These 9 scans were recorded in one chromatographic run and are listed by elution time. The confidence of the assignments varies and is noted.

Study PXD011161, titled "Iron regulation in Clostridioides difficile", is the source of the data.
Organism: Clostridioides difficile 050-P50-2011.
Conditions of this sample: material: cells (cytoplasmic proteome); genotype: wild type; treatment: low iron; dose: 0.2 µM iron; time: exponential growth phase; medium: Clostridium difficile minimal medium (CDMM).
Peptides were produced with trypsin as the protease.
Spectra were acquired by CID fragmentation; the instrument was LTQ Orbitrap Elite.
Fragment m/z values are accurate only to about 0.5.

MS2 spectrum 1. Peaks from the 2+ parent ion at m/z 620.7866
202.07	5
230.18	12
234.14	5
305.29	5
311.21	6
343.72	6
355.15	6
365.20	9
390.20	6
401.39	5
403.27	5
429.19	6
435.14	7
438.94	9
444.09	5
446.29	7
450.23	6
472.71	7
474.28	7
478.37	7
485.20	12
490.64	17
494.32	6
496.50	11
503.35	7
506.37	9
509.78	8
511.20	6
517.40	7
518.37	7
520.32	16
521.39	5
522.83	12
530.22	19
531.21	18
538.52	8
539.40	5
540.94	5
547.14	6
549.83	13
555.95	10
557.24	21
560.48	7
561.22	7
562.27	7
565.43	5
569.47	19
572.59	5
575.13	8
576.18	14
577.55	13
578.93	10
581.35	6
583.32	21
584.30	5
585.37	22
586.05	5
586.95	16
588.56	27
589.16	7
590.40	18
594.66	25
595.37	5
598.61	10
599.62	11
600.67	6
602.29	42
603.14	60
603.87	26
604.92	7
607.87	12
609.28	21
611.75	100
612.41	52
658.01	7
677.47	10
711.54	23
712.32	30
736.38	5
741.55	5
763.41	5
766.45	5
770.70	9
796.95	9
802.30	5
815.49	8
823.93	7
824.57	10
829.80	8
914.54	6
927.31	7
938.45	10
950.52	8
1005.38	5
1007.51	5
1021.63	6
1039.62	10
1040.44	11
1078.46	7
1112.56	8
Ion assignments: 234.14 (y2 +SK); 365.20 (y3 +M); 583.32 (y5 +AM(+15.99)); 824.57 (y7 +LQ); 938.45 (y8 +N); 1039.62 (y9 +T); 520.32 (y9++); 577.55 (y10++ +N); 202.07 (b2 +SN); 530.22 (b5 +TNL); 1007.51 (b9); 494.32 (y4-H2O); 1021.63 (y9-H2O); 712.32 (b7-NH3); 711.54 (y6 or b7-H2O); 611.75 (precursor-H2O++); 584.30 (y5 13C)
Suggested sequence: SNTNLQAM(+15.99)MSK
Estimated confidence: likely
Lower-ranked matches: SNTNLQAMM(+15.99)SK (long shot)

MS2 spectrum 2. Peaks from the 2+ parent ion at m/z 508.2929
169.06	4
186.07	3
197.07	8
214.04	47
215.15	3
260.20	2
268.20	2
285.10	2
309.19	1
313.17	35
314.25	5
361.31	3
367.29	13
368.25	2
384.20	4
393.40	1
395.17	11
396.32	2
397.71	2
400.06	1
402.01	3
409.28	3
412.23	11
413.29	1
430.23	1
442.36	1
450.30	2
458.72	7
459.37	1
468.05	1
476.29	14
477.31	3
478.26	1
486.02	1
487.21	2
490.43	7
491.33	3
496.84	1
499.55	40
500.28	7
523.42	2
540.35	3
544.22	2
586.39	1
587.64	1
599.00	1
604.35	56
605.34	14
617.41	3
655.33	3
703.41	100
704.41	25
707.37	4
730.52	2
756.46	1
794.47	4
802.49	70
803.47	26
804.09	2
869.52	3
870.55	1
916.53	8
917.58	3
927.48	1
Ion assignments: 361.31 (y3 +TLK); 476.29 (y4 +D); 604.35 (y5 +Q); 703.41 (y6 +V); 802.49 (y7 +V); 916.53 (y8 +N); 458.72 (y8++); 214.04 (b2 +VN); 313.17 (b3 +V); 412.23 (b4 +V); 540.35 (b5 +Q); 655.33 (b6 +D); 869.52 (b8 +TL); 197.07 (b2-NH3); 395.17 (b4-NH3); 186.07 (a2); 499.55 (precursor-H2O++); 396.32 (b4-NH3 13C); 413.29 (b4 13C); 477.31 (y4 13C); 605.34 (y5 13C); 704.41 (y6 13C); 803.47 (y7 13C); 870.55 (b8 13C); 917.58 (y8 13C)
Suggested sequence: VNVVQDTLK
Estimated confidence: near certain
Lower-ranked matches: none
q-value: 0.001

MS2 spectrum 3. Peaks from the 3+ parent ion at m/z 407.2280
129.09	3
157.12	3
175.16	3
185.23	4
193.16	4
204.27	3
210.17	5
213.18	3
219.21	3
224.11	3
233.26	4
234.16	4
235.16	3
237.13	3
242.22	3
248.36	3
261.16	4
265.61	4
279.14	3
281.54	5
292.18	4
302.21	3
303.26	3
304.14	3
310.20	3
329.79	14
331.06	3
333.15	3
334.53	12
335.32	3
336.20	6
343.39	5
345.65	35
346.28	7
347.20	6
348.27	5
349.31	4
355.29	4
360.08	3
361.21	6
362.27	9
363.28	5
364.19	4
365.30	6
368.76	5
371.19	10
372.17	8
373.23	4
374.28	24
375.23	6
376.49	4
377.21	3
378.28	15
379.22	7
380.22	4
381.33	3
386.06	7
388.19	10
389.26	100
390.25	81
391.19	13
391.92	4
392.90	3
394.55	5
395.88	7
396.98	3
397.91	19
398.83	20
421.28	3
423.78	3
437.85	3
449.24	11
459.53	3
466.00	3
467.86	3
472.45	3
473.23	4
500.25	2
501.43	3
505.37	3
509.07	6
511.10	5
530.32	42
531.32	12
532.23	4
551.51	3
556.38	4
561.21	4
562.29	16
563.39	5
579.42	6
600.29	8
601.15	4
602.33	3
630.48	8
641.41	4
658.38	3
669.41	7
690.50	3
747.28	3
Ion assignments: 303.26 (y3 +VGK); 374.28 (y4 +A); 473.23 (y5 +V); 530.32 (y6 +G); 658.38 (y7 +Q); 329.79 (y7++); 157.12 (b2 +VG); 449.24 (b4 +EY); 562.29 (b5 +L); 345.65 (b6++ +Q); 375.23 (y4 13C); 531.32 (y6 13C); 563.39 (b5 13C)
Suggested sequence: VGEYLQGVAVGK
Estimated confidence: near certain
Lower-ranked matches: none
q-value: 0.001

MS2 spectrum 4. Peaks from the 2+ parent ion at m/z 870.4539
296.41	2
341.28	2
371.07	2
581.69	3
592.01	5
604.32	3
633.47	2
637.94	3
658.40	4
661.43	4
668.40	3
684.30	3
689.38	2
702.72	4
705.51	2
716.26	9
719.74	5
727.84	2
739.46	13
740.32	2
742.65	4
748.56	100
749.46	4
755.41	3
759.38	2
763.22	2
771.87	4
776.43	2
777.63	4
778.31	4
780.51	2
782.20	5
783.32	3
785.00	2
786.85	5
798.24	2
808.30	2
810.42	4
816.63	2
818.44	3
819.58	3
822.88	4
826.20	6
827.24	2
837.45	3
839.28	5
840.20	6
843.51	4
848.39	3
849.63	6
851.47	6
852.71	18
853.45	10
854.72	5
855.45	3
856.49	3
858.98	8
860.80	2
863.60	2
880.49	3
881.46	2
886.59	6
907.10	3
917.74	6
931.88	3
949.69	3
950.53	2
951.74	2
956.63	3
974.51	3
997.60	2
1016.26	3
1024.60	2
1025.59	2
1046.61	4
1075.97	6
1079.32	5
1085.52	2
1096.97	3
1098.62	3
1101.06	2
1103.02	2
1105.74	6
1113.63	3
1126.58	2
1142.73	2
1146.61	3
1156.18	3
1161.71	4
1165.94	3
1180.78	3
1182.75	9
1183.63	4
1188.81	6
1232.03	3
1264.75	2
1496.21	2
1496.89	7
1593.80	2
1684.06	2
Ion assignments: 716.26 (y7); 886.59 (y9 +AV); 1182.75 (y12 +PAQ); 748.56 (y15++ +PDT); 1024.60 (b10); 1593.80 (b16); 997.60 (y10-NH3); 739.46 (y15-H2O++); 837.45 (b8-NH3); 1183.63 (y12 13C)
Suggested sequence: IMPDTPAQAVGLQVGDK
Estimated confidence: very likely
Lower-ranked matches: none
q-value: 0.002 | From protein: Zinc metalloprotease (rasP, A0AB74R0M6) | Protein positions: 122-138

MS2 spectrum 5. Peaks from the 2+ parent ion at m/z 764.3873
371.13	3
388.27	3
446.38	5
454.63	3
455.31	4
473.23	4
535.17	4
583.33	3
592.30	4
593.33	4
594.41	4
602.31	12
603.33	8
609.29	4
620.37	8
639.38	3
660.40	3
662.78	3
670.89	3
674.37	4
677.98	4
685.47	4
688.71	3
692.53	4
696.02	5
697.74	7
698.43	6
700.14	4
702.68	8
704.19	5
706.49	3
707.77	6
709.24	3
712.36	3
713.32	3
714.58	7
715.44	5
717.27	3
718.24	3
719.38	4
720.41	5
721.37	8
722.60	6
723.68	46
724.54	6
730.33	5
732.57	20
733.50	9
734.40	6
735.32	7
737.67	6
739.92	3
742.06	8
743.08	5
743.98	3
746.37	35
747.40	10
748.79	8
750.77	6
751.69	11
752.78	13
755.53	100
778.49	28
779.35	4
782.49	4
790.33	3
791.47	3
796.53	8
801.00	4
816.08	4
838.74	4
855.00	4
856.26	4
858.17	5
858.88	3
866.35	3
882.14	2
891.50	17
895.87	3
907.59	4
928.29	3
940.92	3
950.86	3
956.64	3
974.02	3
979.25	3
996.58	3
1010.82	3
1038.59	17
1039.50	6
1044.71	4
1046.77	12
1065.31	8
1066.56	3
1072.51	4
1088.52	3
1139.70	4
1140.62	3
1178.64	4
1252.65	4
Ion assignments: 721.37 (y6); 778.49 (y7 +G); 891.50 (y8 +L); 1038.59 (y9 +F); 1139.70 (y10 +T); 1252.65 (y11 +L); 371.13 (b3-H2O); 473.23 (b4-NH3); 620.37 (b5-NH3); 732.57 (b6-H2O); 1178.64 (b10-NH3); 609.29 (a5); 755.53 (precursor-H2O++); 733.50 (b6-H2O 13C); 779.35 (y7 13C); 1039.50 (y9 13C); 1140.62 (y10 13C)
Suggested sequence: QM(+15.99)LTFLGQM(+15.99)ITGR
Estimated confidence: near certain
Lower-ranked matches: none
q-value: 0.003 | From protein: Zinc metalloprotease (rasP, A0AB74R0M6) | Protein positions: 218-230

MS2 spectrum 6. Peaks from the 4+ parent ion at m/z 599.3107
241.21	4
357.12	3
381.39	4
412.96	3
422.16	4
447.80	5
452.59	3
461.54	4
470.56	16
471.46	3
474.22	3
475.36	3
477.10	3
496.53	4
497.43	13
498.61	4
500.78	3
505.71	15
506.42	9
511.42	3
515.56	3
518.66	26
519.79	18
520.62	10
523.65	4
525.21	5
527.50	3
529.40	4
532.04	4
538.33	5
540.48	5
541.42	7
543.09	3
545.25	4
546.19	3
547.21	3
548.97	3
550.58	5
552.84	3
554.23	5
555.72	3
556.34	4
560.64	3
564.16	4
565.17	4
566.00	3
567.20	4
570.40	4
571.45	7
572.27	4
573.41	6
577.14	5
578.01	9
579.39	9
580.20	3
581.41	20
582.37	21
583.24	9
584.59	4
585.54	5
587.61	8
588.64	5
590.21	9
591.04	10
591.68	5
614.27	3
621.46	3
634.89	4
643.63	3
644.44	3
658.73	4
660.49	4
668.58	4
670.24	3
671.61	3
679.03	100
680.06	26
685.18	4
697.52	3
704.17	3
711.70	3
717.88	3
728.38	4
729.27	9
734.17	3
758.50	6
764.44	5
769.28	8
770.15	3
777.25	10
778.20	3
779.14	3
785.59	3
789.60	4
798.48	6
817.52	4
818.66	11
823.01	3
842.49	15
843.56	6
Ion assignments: 475.36 (y5); 497.43 (y9++); 679.03 (y12++ +YIS); 777.25 (y14++ +PV); 518.66 (y14+++); 842.49 (b7); 470.56 (b8++ +P); 581.41 (b5-H2O); 582.37 (b5-NH3); 583.24 (b5-NH3 13C)
Suggested sequence: KPM(+15.99)IIENPVYISHM(+15.99)SFGALSK
Estimated confidence: very likely
Lower-ranked matches: none
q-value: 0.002

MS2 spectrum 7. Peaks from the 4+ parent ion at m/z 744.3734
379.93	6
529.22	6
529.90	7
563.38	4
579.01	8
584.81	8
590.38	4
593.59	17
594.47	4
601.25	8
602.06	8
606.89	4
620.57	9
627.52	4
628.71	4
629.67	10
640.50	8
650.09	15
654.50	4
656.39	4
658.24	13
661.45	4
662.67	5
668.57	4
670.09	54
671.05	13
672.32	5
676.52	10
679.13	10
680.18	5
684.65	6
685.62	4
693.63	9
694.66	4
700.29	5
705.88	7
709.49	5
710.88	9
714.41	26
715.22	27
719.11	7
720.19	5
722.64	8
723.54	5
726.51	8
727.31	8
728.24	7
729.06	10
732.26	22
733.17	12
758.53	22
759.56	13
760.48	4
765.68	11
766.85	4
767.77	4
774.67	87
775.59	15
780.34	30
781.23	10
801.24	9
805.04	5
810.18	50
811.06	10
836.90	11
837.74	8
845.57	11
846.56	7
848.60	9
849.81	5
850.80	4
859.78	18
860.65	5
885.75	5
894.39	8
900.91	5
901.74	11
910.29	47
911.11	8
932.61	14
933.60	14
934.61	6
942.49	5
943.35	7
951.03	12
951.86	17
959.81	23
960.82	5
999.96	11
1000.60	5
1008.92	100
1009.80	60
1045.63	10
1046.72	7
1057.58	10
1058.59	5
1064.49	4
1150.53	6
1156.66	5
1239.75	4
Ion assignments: 563.38 (y5); 676.52 (y6 +I); 848.60 (y8 +TA); 774.67 (y14++); 810.18 (y15++ +A); 859.78 (y16++ +V); 910.29 (y17++ +T); 959.81 (y18++ +V); 1008.92 (y19++ +V); 1156.66 (b10); 714.41 (b13++ +TVA); 999.96 (b18++ or y19-H2O++)
Suggested sequence: TYNNTYSNVVTVAGEDRIETAIELSSK
Estimated confidence: near certain
Lower-ranked matches: none
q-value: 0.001 | From protein: Precursor of the S-layer proteins (slpA, Q183M8) | Protein positions: 378-404

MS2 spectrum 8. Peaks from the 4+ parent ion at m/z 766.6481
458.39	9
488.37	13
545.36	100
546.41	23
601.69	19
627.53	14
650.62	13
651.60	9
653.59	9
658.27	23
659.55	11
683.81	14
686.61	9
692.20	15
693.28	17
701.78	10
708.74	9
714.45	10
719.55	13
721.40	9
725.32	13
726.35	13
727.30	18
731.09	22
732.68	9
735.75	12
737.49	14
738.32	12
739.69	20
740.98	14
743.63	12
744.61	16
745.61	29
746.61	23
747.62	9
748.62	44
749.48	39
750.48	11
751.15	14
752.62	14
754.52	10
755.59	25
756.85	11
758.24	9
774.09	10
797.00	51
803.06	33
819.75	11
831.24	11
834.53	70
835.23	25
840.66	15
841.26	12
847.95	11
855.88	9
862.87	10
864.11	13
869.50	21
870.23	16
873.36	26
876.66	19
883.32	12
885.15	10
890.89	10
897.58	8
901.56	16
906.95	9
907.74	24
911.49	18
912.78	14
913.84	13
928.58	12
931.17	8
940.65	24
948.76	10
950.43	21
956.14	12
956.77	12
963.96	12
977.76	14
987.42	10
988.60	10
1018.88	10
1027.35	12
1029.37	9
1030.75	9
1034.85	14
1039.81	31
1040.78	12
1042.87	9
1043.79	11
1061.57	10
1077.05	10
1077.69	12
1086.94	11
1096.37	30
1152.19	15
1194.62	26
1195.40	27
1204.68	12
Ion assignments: 458.39 (y4); 545.36 (y5 +S); 658.27 (y6 +I); 873.36 (y8 +QS); 1043.79 (y18++); 1039.81 (b18++); 546.41 (y5 13C)
Suggested sequence: VVEASYIDTLDDEELKQEIQSISIVAR
Estimated confidence: very likely
Lower-ranked matches: none
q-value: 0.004

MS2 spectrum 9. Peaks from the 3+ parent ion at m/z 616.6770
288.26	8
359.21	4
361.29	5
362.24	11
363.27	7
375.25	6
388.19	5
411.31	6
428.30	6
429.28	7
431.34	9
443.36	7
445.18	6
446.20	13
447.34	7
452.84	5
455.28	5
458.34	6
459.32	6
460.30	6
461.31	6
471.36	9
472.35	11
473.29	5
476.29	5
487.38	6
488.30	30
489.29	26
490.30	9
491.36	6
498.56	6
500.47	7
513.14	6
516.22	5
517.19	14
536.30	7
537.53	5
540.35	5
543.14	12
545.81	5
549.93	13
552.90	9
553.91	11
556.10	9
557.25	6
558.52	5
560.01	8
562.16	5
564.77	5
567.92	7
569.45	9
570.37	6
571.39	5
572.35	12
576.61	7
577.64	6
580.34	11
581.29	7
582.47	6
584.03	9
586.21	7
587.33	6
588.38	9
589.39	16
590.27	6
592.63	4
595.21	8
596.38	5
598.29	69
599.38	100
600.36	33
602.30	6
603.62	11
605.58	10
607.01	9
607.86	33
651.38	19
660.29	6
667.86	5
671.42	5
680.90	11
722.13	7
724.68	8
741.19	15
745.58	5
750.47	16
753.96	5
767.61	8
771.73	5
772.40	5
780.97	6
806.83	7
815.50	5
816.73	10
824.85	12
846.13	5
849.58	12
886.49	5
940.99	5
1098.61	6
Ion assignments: 288.26 (y2 +LR); 359.21 (y3 +A); 488.30 (y4 +E); 651.38 (y5 +Y); 750.47 (y6 +V); 849.58 (y7 +V); 517.19 (y9++ +AI); 767.61 (y14++); 824.85 (y15++ +N); 428.30 (b4); 815.50 (b8); 886.49 (b9 +A); 1098.61 (b11 +IV); 549.93 (b11++); 599.38 (b12++ +V); 680.90 (b13++ +Y); 471.36 (y4-NH3)
Suggested sequence: SLNLSNSVAIVVYEALR
Estimated confidence: near certain
Lower-ranked matches: none
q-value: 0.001 | From protein: Putative tRNA (cytidine(34)-2'-O)-methyltransferase (trmL, A0AAX3H344) | Protein positions: 132-148